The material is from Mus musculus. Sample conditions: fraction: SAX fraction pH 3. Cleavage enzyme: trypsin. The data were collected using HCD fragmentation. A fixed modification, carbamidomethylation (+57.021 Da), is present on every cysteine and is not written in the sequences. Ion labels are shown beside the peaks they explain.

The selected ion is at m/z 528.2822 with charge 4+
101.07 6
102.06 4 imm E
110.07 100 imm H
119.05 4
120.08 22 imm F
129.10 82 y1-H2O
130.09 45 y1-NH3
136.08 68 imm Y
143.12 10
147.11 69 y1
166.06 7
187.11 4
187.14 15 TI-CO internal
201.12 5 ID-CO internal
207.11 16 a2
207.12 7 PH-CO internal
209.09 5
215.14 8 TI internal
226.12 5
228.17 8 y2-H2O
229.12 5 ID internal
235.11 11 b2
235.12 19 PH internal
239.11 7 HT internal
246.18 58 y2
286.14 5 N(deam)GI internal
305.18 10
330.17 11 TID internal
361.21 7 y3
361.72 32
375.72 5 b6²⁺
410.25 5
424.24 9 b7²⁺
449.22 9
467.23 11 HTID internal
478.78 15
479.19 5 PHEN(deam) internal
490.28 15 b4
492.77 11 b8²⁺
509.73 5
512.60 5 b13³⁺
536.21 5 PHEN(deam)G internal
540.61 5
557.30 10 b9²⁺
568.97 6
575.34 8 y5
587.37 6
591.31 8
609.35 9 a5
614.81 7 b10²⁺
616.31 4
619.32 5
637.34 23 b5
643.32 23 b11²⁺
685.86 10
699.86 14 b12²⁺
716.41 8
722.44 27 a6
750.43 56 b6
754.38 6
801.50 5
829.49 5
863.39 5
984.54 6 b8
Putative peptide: YAVRFIPHEN(deam)GIHTIDVK (98%)
Mods: deamidation on N10
Chemical formula: C97H148N26O27
Theoretical neutral mass: 2109.1007 Da
Matched intensity: 81%
Cleavages seen: 14 of 17
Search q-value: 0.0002
From protein: Filamin-B (Flnb, Q80X90)
Position in protein: 2343-2360
Observed mass: 2109.100 Da
Order not fixed by the main ion series: Y1-A2, V3-R4, T14-I15